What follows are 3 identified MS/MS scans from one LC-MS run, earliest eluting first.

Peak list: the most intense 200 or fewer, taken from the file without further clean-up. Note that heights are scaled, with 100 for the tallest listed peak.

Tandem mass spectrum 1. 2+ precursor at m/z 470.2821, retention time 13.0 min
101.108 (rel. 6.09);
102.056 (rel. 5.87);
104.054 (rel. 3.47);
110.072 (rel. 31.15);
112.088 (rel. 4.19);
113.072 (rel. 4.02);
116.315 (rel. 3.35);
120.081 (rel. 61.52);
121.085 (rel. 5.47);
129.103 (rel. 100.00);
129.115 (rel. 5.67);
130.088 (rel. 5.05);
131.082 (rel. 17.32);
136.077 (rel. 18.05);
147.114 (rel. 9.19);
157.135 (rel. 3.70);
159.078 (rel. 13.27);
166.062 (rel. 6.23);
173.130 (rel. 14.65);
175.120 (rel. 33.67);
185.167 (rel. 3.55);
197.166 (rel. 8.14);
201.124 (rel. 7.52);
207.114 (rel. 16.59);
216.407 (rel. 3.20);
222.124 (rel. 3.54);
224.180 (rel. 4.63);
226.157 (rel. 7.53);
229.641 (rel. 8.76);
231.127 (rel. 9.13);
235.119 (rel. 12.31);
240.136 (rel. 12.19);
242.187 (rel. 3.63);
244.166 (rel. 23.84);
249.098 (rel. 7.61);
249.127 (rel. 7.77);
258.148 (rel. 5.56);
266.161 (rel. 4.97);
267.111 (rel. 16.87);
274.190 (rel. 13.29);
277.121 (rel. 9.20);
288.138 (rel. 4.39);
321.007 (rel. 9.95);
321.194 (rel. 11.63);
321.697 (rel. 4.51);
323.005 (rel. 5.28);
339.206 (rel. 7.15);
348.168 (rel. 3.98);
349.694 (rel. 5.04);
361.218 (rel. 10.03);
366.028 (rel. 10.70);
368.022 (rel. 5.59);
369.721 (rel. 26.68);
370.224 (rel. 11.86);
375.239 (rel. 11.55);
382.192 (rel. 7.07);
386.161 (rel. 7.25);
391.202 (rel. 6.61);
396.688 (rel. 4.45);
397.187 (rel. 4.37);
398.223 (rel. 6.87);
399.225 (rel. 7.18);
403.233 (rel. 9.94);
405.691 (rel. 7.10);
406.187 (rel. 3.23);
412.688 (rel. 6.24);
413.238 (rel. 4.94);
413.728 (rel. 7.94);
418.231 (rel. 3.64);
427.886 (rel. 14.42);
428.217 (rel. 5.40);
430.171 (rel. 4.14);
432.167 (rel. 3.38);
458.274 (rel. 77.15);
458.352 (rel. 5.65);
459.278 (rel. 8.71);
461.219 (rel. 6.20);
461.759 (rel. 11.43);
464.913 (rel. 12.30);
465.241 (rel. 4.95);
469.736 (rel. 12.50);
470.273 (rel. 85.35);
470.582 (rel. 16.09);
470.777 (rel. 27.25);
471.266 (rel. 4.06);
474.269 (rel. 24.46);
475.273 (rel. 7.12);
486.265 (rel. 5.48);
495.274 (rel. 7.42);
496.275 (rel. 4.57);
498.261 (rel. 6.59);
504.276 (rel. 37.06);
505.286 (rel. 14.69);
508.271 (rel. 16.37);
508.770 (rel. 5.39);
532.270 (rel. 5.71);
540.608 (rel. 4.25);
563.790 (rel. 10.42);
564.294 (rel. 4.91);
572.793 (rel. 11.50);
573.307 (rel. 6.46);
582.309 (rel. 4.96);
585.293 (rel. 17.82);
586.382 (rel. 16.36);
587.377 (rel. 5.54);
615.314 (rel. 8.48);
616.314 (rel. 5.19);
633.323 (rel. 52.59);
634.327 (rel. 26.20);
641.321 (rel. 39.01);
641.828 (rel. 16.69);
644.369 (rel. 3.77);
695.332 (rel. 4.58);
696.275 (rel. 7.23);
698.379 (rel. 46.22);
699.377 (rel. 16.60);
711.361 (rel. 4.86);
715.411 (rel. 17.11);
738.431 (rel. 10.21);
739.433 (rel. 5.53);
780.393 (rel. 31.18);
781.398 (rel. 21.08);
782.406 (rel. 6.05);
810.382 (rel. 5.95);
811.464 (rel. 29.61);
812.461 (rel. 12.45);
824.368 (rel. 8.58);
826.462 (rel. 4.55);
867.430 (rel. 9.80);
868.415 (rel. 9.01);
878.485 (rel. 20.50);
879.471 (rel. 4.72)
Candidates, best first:
* KLLSHWR (prob. 90%)
Fragment assignments: 698.379 y5 | 175.120 y1 | 110.072 immonium H | 811.464 y6 | 585.293 y4 | 699.377 y5+i | 812.461 y6+i | 498.261 y3 | 101.108 a1 | 129.115 immonium R | 349.694 y5^2 | 224.180 b2-H2O | 112.088 immonium R-NH3 | 242.187 b2
Probable co-eluting peptide: KHEHYEKPSVR [z=3] - 266.161 b2 | 274.190 y2 | 458.274 y4 | 532.270 b4 | 695.332 b5 | 715.411 y6 | 878.485 y7

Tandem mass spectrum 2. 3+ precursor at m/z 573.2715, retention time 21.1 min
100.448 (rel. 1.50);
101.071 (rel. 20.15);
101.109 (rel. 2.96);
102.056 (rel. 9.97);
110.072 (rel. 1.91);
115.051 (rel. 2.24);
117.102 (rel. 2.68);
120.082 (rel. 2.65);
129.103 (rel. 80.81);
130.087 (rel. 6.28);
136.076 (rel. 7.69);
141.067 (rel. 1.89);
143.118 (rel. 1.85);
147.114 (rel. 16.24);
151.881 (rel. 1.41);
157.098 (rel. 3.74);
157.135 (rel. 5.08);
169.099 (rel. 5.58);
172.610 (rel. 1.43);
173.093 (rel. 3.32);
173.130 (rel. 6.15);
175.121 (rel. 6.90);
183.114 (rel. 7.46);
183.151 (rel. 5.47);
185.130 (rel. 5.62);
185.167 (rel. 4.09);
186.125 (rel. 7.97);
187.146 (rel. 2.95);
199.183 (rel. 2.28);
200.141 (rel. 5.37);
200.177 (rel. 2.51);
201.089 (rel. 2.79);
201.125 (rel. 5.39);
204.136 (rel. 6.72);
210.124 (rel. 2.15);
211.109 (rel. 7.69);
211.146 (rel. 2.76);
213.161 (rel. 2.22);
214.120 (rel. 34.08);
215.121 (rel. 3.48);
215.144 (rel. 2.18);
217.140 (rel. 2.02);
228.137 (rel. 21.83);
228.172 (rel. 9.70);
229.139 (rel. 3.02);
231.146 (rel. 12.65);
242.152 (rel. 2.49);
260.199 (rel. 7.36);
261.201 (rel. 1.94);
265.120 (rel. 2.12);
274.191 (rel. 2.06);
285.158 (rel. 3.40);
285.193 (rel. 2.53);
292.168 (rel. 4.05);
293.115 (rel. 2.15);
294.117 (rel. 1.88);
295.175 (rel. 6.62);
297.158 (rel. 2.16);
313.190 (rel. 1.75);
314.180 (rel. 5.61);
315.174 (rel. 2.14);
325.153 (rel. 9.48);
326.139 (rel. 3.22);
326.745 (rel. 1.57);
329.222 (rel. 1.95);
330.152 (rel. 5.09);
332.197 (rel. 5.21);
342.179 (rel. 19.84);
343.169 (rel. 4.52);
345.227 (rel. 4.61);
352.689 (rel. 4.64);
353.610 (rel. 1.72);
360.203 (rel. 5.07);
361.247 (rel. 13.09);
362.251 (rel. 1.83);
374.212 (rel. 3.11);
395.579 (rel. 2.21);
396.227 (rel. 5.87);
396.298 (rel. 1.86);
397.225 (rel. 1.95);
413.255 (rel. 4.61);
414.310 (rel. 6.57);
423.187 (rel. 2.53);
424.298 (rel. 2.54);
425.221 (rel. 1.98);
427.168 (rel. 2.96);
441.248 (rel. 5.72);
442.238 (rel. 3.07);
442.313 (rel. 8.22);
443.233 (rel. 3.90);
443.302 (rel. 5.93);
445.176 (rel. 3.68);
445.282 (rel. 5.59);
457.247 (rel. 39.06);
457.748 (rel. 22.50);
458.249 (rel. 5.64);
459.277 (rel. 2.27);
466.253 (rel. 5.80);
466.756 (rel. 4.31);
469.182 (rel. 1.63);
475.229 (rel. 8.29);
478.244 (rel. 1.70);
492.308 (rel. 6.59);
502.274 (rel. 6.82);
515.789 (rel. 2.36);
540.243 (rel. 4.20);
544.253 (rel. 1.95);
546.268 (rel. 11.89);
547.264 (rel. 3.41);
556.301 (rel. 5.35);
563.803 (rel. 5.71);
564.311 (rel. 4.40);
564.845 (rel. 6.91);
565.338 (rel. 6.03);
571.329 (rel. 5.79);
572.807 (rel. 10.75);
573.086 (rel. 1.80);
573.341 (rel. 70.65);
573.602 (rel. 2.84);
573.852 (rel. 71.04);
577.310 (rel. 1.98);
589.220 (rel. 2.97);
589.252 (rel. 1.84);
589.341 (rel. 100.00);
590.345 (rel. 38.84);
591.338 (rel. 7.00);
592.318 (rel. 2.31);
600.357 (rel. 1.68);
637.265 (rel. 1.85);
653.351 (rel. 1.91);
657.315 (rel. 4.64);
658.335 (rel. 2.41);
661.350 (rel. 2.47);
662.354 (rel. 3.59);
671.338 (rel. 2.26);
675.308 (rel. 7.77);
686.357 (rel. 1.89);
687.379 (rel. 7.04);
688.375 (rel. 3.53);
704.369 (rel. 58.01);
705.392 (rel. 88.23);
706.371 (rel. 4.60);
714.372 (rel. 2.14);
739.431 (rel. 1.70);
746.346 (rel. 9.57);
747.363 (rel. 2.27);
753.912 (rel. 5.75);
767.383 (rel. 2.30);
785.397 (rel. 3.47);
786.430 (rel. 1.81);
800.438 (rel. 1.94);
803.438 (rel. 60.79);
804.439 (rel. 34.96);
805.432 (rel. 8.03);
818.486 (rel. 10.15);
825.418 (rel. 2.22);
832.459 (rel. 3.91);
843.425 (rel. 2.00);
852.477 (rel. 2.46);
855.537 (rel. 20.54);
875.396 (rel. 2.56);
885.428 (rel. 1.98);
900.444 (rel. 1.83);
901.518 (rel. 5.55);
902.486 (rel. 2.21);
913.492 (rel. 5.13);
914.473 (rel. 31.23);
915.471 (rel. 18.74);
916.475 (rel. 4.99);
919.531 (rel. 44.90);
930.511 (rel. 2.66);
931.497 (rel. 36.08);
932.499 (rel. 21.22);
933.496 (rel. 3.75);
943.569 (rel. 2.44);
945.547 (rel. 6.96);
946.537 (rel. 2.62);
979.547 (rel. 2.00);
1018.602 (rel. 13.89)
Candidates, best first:
* LAELEDATEAEADANR (prob. 90%)
Fragment assignments: 546.268 y5 | 102.056 immonium E | 746.346 y7 | 475.229 y4 | 675.308 y6 | 175.121 y1 | 185.130 b2 | 556.301 b5 | 157.135 a2 | 360.203 y3 | 343.169 y3-NH3 | 875.396 y8 | 671.338 b6 | 825.418 b8-H2O | 265.120 y5-NH3^2 | 843.425 b8 | 637.265 y12-H2O^2
Probable co-eluting peptide: GGVQVDPMTLK [z=2] - 115.051 b2 | 147.114 y1 | 214.120 b3 | 260.199 y2 | 342.179 b4 | 361.247 y3 | 441.248 b5 | 589.341 y5 | 704.369 y6 | 803.438 y7 | 931.497 y8

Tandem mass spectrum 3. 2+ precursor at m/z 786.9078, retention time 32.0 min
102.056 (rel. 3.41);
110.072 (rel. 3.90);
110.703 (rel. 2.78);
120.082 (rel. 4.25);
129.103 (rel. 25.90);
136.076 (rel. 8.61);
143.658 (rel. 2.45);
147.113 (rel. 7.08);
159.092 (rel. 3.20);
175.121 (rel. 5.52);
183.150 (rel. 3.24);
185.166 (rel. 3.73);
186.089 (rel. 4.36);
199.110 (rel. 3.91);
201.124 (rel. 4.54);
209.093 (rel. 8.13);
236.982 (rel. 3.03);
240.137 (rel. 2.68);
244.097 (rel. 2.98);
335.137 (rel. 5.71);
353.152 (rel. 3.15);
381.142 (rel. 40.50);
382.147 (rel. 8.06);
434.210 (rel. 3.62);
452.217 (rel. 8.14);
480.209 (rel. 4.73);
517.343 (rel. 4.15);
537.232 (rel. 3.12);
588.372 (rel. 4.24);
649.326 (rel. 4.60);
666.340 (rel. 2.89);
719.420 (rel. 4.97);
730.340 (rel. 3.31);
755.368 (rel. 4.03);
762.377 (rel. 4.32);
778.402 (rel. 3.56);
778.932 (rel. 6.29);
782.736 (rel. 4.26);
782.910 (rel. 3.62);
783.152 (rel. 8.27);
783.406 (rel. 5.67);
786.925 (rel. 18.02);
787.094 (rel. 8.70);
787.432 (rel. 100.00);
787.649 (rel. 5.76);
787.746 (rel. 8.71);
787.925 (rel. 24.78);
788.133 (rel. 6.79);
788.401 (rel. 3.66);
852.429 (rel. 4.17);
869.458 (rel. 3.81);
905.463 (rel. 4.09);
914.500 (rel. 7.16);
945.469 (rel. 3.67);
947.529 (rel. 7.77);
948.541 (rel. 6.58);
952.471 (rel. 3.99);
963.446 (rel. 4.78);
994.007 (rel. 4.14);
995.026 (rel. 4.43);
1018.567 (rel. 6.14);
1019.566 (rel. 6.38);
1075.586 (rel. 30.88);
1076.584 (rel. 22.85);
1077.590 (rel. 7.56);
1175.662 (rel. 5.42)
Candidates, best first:
* EPGDVGADLMAGSLIK (prob. 90%)
Fragment assignments: 381.142 b4-H2O | 1075.586 y11 | 129.103 y1-H2O | 1076.584 y11+i | 209.093 b2-H2O | 382.147 b4-H2O+i | 947.529 y9 | 1077.590 y11+2i | 147.113 y1 | 1019.566 y10+i | 1018.567 y10 | 719.420 y7 | 480.209 b5-H2O | 588.372 y6 | 517.343 y5 | 199.110 a2 | 102.056 a1 | 537.232 b6-H2O

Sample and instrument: Source organism: Acididesulfobacillus acetoxydans. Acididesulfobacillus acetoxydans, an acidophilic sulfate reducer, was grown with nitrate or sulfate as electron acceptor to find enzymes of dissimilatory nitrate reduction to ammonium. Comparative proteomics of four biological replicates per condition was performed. The sample: strain: DSM 29876; material: cells; medium: anoxic basal medium with glycerol and yeast extract; time: mid-exponential phase; treatment: nitrate as electron acceptor (20 mM nitrate). Digest: trypsin. Spectra were acquired by HCD fragmentation; the instrument was Orbitrap Exploris 480.